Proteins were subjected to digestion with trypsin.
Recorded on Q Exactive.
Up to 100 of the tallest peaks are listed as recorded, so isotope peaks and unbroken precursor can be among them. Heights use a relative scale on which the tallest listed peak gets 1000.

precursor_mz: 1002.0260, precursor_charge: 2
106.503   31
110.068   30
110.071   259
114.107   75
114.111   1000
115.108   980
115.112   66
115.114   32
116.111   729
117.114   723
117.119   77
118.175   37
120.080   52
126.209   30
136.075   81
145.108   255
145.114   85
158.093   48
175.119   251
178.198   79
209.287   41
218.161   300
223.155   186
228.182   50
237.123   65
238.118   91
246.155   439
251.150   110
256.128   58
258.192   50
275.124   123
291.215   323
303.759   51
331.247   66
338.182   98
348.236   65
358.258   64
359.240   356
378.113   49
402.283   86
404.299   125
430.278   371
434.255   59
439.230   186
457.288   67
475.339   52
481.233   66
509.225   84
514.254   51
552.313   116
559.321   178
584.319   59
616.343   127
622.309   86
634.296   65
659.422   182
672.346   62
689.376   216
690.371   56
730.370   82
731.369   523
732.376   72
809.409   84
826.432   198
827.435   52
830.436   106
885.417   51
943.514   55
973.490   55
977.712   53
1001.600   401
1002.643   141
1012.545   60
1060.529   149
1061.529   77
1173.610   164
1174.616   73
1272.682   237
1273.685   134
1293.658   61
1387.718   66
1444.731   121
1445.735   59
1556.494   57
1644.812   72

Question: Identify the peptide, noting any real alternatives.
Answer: [+144.1021]-TLAEGDVLSFHHITYR (very strong)

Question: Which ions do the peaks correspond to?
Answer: imm H 110.071, reporter ion 114.107, reporter ion 114.111, reporter ion 115.108, reporter ion 115.112, reporter ion 115.114, reporter ion 116.111, reporter ion 117.114, reporter ion 117.119, imm F 120.080, imm Y 136.075, whole tag 145.108, y1-NH3 158.093, y1 175.119, a1 218.161, internal HI-CO 223.155, b1 246.155, internal HI 251.150, internal HH 275.124, a2 331.247, y2 338.182, b2 359.240, a3 402.283, b3 430.278, y3 439.230, internal SFHH 509.225, y4 552.313, b4 559.321, b5 616.343, y5-NH3 672.346, y5 689.376, b6 731.369, b6 iso1 732.376, y6-NH3 809.409, y6 826.432, y6 iso1 827.435, b7 830.436, b8 943.514, b9-H2O 1012.545, y8 1060.529, y8 iso1 1061.529, y9 1173.610, y9 iso1 1174.616, y10 1272.682, y10 iso1 1273.685, y11 1387.718, y12 1444.731, y12 iso1 1445.735, y14 1644.812

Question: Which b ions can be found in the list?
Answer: b1, b2, b3, b4, b5, b6, b7 and b8.

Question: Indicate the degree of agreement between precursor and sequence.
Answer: m/z calculated: 1002.0270. Resulting error: -1.0 ppm.